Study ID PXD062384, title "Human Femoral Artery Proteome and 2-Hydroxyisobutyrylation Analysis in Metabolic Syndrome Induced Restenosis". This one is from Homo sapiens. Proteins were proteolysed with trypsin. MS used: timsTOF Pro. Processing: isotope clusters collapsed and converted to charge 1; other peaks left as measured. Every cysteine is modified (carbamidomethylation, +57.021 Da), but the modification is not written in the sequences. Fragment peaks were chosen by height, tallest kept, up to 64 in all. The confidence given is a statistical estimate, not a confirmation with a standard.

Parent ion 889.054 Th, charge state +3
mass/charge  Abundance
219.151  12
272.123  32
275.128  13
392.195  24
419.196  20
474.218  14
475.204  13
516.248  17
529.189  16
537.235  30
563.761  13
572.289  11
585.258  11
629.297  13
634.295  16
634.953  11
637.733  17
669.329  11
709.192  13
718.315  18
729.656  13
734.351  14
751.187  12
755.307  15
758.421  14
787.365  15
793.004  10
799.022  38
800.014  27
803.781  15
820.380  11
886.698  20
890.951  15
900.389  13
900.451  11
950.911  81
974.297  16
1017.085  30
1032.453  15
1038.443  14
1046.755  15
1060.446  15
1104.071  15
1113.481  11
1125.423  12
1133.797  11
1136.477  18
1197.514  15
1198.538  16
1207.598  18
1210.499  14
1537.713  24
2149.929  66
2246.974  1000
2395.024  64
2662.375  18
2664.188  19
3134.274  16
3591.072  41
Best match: GDVFPSYTCTCLKGYAGNHCETK
Assignment confidence: fairly high, 90%
Elemental formula: C113H169N31O38S3 | Matched intensity: 58% | Bond coverage: 6 of 22 | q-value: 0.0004 | Protein match: Lactadherin (MFGE8, Q08431) | Location: 47-69 | Protein's organism: Homo sapiens | Residues whose order the peaks leave open: G1-V3, S6-T10, C11-K13, G14-H19, C20-K23
Labelled peaks: 2246.974 y19, 2149.929 y18, 272.123 b3, 537.235 y4, 1537.713 y13, 419.196 b4, 1136.477 y10, 516.248 b5, 1197.514 y20 2+, 585.258 b6-H2O